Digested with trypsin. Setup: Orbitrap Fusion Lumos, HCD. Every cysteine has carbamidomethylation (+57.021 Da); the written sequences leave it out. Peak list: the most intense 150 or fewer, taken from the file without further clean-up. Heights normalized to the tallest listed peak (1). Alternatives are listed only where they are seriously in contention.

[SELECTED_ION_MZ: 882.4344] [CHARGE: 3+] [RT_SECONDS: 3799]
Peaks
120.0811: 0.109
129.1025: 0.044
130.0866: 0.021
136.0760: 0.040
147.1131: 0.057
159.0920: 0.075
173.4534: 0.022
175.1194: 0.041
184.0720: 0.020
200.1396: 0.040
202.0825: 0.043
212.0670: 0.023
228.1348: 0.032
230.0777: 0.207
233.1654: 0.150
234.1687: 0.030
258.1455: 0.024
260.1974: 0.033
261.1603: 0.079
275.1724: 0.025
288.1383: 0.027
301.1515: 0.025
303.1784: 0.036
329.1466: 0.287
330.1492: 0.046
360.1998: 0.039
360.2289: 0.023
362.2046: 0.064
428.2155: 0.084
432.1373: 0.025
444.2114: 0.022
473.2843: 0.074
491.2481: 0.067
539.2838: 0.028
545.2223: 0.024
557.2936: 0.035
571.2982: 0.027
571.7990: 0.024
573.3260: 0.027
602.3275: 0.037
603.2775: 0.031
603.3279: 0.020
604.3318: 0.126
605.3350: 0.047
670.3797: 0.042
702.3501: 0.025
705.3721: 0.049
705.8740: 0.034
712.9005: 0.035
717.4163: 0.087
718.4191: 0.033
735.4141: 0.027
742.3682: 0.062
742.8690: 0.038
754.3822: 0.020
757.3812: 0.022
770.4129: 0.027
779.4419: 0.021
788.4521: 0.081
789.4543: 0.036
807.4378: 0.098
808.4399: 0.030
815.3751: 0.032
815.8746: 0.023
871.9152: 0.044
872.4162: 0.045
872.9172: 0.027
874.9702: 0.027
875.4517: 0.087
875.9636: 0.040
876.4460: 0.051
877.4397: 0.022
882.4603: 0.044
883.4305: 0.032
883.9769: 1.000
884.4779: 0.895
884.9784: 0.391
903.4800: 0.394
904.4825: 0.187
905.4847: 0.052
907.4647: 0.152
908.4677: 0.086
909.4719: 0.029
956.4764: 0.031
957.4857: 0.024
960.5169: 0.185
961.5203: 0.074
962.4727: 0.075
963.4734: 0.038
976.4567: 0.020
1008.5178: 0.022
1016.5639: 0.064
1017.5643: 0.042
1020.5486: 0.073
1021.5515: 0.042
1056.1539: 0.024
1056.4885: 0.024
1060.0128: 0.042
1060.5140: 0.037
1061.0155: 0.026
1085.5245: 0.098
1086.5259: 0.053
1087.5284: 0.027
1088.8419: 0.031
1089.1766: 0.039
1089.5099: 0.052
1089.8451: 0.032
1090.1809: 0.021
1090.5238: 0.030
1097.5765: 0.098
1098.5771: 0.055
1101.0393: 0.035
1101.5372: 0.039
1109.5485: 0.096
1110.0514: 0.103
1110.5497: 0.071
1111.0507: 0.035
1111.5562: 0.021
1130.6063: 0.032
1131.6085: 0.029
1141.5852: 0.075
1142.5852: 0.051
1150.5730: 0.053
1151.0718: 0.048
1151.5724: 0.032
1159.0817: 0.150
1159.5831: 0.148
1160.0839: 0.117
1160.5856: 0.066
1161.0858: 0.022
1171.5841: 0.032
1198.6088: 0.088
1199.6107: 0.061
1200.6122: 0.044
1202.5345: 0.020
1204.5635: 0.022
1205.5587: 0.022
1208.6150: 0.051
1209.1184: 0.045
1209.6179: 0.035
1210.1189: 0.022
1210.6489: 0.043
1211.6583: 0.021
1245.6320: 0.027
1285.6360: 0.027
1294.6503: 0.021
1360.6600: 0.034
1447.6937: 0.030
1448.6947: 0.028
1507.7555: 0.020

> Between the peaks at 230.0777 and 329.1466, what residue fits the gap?
For a gap of 99.0689, the match is valine (V), with residue mass 99.0684.

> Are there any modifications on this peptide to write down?
No reportable modification.

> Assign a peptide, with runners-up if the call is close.
* NDVVVDRGTELSDDNIDAIIESGAK (0.99)

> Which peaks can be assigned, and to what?
147.1131 [y1]; 275.1724 [y3]; 362.2046 [y4]; 491.2481 [y5]; 604.3318 [y6]; 717.4163 [y7]; 788.4521 [y8]; 903.4800 [y9]; 1016.5639 [y10]; 1130.6063 [y11]; 1245.6320 [y12]; 1360.6600 [y13]; 1447.6937 [y14]; 1060.0128 [y20++]; 1109.5485 [y21++]; 1159.0817 [y22++]; 1208.6150 [y23++]; 230.0777 [b2]; 329.1466 [b3]; 428.2155 [b4]; 956.4764 [b9]; 1085.5245 [b10]; 1198.6088 [b11]; 1285.6360 [b12]; 815.3751 [b15++]; 871.9152 [b16++]; 129.1025 [y1-H2O]; 130.0866 [y1-NH3]; 200.1396 [y2-H2O]; 258.1455 [y3-NH3]; 557.2936 [y11-NH3++]; 1101.0393 [y21-NH3++]; 1150.5730 [y22-NH3++]; 212.0670 [b2-H2O]; 202.0825 [a2]; 301.1515 [a3]; 228.1348 [int NI]; 432.1373 [int SDDN]; 330.1492 [b3 13C]; 605.3350 [y6 13C]; 718.4191 [y7 13C]; 789.4543 [y8 13C]; 815.8746 [b15++ 13C]; 872.4162 [b16++ 13C]; 872.9172 [b16++ 13C2]; 904.4825 [y9 13C]; 905.4847 [y9 13C2]; 957.4857 [b9 13C]; 1017.5643 [y10 13C]; 1060.5140 [y20++ 13C]; 1061.0155 [y20++ 13C2]; 1086.5259 [b10 13C]; 1087.5284 [b10 13C2]; 1101.5372 [y21-NH3++ 13C]; 1110.0514 [y21++ 13C]; 1110.5497 [y21++ 13C2]; 1111.0507 [y21++ 13C3]; 1131.6085 [y11 13C]; 1151.0718 [y22-NH3++ 13C]; 1151.5724 [y22-NH3++ 13C2]; 1159.5831 [y22++ 13C]; 1160.0839 [y22++ 13C2]; 1160.5856 [y22++ 13C3]; 1199.6107 [b11 13C]; 1200.6122 [b11 13C2]; 1209.1184 [y23++ 13C]; 1209.6179 [y23++ 13C2]; 1210.1189 [y23++ 13C3]; 1448.6947 [y14 13C]
Likely also present: TGEYHTLTGNMSGCLIGDYVIGQR (3+), giving 175.1194 [y1]; 303.1784 [y2]; 360.1998 [y3]; 473.2843 [y4]; 735.4141 [y6]; 907.4647 [y8]; 1020.5486 [y9]